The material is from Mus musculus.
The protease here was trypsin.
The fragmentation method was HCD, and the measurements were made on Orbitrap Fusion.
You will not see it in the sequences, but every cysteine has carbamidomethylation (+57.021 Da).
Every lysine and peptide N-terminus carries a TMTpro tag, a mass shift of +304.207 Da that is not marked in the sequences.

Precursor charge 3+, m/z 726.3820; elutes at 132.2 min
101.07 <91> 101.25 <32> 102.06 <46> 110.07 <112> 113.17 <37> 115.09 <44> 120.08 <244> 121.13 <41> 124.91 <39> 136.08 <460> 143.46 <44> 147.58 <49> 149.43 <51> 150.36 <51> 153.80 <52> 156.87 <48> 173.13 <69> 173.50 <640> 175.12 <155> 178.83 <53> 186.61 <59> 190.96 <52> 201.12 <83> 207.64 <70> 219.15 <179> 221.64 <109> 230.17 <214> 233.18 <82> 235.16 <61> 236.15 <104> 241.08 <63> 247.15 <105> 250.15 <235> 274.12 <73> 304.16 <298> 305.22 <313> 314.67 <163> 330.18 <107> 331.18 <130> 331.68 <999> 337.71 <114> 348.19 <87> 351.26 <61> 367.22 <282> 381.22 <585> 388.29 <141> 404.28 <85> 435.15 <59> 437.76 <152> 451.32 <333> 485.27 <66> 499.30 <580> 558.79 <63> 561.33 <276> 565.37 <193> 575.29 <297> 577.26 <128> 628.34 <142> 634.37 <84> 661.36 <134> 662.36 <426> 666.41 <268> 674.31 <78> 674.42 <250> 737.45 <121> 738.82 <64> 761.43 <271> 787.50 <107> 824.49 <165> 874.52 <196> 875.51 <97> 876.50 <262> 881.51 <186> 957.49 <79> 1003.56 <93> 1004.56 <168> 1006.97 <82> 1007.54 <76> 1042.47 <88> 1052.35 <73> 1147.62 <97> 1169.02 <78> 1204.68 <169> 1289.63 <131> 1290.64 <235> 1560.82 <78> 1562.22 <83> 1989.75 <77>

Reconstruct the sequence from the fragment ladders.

In neutral form, the 3+ precursor at m/z 726.3820 has a mass of 2176.124 Da.

y series | from C-terminus | start H2O + H+ (19.018):
y1 451.32: +432.30 = K(+304.21)
y2 565.37: +114.05 = N
y3 666.41: +101.04 = T
y4 737.45: +71.04 = A
y5 824.49: +87.04 = S
y6 881.51: +57.02 = G
Last y -> MH+ (whole peptide): 1295.62 = a stretch of undetermined residues

Start at 1.007 (a proton) and follow the b series from the N-terminus:
b2 499.30: +498.29 = maybe G + H, or P + P, after taking off the terminal +304.21; order not shown
b3 662.36: +163.06 = Y
b4 761.43: +99.07 = V
b5 874.52: +113.09 = L/I

Between the cleavages of b 874.52 and y 881.51, by the precursor mass: 422.11 = a stretch of undetermined residues

Putting the steps together: [gap 498.29]YVL[gap 422.11]GSATNK. This is not a full sequence. L is written for L/I.

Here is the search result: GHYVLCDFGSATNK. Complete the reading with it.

[+304.2071]-GH accounts for the 498.29 gap (calc. 498.288).
C[+57.0215]DF accounts for the 422.11 gap (calc. 422.126).
Total: 2176.123 Da calculated, 2176.124 Da from the precursor.

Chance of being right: 99%
Explained peaks: 110.07 -> immonium H; 120.08 -> immonium F; 136.08 -> immonium Y; 250.15 -> b2 2+; 274.12 -> internal LC; 305.22 -> tag ion; 331.68 -> b3 2+; 381.22 -> b4 2+; 437.76 -> b5 2+; 451.32 -> y1; 499.30 -> b2; 565.37 -> y2; 575.29 -> b7 2+; 634.37 -> a3; 662.36 -> b3; 666.41 -> y3; 737.45 -> y4; 761.43 -> b4; 824.49 -> y5; 874.52 -> b5; 881.51 -> y6